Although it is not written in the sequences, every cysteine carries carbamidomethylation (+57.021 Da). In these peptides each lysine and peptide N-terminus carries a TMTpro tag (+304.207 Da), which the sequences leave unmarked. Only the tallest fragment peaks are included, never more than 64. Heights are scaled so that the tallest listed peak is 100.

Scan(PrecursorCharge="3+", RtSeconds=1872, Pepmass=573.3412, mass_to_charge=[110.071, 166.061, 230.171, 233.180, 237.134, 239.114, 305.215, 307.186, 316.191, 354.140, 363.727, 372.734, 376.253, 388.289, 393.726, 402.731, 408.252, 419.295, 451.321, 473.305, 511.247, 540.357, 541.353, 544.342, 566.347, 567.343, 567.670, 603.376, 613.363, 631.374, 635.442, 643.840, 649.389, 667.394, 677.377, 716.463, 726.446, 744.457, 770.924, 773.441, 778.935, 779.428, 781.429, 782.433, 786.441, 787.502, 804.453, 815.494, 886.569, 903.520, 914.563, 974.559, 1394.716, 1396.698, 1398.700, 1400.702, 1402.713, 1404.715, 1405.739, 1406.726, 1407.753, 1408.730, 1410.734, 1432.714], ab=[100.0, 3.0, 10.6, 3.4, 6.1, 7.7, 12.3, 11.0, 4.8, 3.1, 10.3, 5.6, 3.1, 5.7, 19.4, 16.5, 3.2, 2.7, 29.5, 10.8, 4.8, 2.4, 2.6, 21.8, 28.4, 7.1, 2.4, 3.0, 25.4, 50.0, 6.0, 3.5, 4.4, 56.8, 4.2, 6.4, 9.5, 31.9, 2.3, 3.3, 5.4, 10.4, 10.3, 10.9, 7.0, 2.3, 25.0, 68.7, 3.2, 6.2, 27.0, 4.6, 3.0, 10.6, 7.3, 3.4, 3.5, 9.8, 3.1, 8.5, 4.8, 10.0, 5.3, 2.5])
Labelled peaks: 110.071 imm(H) | 237.134 int. VH | 239.114 int. HT | 305.215 intact tag | 354.140 int. HTD | 393.726 y4-H2O²⁺ | 402.731 y4²⁺ | 451.321 y1 | 473.305 b2 | 544.342 b3 | 566.347 y2 | 567.343 p-H2O³⁺ | 567.670 p-NH3³⁺ | 603.376 a4 | 613.363 b4-H2O | 631.374 b4 | 649.389 y3-H2O | 667.394 y3 | 716.463 a5 | 726.446 b5-H2O | 744.457 b5 | 786.441 y4-H2O | 787.502 a6 | 804.453 y4 | 815.494 b6 | 886.569 a7 | 903.520 y5 | 914.563 b7 | 974.559 y6
Suggested sequence: PAASLAVHTDK (0.99)
Precursor mass error: -0.1 ppm | Cleavages seen: 9 of 10 | Protein match: Periodic tryptophan protein 1 homolog (PWP1, Q13610) | Protein positions: 291-301 | Species: Homo sapiens | Observed mass: 1717.002 Da | Residues whose order the peaks leave open: P1-A2

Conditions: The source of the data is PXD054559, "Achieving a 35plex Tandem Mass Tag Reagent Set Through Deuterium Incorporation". organism=Homo sapiens. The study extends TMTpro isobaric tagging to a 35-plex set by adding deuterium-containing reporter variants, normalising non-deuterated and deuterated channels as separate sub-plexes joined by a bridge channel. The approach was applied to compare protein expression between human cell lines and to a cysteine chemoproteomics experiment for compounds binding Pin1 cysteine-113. Experimental condition: material: cells. The protease used was trypsin. Tandem mass spectra were obtained by HCD.